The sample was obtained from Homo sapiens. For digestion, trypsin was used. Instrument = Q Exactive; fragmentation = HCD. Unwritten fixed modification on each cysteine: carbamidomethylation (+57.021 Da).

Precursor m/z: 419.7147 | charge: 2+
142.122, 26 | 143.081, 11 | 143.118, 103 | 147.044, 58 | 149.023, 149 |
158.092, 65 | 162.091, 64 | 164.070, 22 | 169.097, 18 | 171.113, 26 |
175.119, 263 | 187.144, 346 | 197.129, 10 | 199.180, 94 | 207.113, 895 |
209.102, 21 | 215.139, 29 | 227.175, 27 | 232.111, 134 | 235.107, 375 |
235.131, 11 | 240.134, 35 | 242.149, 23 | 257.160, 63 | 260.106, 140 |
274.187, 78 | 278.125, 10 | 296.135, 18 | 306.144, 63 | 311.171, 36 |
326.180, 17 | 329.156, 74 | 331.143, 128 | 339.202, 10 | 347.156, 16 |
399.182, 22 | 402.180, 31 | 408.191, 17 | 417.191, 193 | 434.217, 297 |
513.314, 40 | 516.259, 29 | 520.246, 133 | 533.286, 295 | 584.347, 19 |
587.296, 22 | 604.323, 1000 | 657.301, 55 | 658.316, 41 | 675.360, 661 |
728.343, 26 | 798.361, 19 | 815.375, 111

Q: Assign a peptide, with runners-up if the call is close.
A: YAAVCVR
Posterior probability: 0.99

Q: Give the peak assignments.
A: y1 (175.12); y2 (274.19); y3 (434.22); y4 (533.29); y5 (604.32); y6 (675.36); b2 (235.11); b3 (306.14); y1-NH3 (158.09); y2-NH3 (257.16); y3-NH3 (417.19); y4-NH3 (516.26); y5-NH3 (587.30); a2 (207.11); int(AA) (143.08); int(AV-CO) (143.12); int(AV) (171.11); int(VC-CO) (232.11); int(AAV) (242.15); int(VC) (260.11); int(AVC) (331.14); int(AAVC) (402.18)
Looks chimeric with: TILISAHGNSSR, charge 3, m/z 419.23; its peaks: b2 (215.14); y5 (520.25); y6 (657.30); y7 (728.34); y8 (815.38)